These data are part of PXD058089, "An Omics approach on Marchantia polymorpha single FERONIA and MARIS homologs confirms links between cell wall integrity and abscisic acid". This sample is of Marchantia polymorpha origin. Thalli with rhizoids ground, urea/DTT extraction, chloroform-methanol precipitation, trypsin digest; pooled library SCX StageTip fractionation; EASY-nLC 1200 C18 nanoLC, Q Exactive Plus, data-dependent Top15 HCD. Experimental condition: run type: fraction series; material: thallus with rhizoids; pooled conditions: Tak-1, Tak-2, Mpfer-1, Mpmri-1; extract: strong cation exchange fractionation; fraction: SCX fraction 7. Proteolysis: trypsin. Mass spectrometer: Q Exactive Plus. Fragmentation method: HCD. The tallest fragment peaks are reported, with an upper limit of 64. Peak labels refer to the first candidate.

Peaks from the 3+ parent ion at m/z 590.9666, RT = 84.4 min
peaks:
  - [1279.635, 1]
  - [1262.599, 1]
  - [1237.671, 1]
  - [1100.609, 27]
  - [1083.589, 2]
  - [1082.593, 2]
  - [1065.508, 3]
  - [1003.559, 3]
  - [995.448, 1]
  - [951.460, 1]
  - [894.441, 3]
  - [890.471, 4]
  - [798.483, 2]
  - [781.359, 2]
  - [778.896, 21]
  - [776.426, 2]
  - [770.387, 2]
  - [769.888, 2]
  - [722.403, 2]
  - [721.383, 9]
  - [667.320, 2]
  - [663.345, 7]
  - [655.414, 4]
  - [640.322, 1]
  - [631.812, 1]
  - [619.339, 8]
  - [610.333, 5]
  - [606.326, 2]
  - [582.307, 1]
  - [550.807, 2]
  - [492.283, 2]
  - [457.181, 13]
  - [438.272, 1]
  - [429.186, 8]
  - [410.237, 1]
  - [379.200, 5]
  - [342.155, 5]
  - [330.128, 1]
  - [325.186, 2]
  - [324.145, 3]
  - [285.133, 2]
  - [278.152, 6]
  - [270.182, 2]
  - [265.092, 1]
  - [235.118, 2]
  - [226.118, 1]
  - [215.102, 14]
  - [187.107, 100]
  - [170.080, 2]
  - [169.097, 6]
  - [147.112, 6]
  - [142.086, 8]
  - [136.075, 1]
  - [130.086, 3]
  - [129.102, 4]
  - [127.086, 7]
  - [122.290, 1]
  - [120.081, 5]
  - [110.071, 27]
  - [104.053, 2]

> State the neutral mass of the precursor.
1769.878 Da, calculated as (m/z − 1.00728) × 3.

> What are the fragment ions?
147.112 [y1 +K], 278.152 [y2 +M], 379.200 [y3 +T], 492.283 [y4 +L], 606.326 [y5 +N], 663.345 [y6 +G], 776.426 [y7 +I], 890.471 [y8 +N], 1003.559 [y9 +L], 1100.609 [y10 +P], 550.807 [y10^2+], 1237.671 [y11 +H], 619.339 [y11^2+], 721.383 [y13^2+ +GF], 778.896 [y14^2+ +D], 215.102 [b2 +DV], 330.128 [b3 +D], 995.448 [b9], 129.102 [y1-18], 130.086 [y1-17], 1082.593 [y10-18], 1083.589 [y10-17], 610.333 [y11-18^2+], 769.888 [y14-18^2+], 770.387 [y14-17^2+], 187.107 [a2], 235.118 [internal-HP], 285.133 [internal-FH], 325.186 [internal-PLN], 342.155 [internal-GFH], 438.272 [internal-PLNI], 457.181 [internal-DGFH], 104.053 [M immonium], 110.071 [H immonium], 120.081 [F immonium]

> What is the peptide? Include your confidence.
DVDGFHPLNIGNLTMK
Conf.: 99%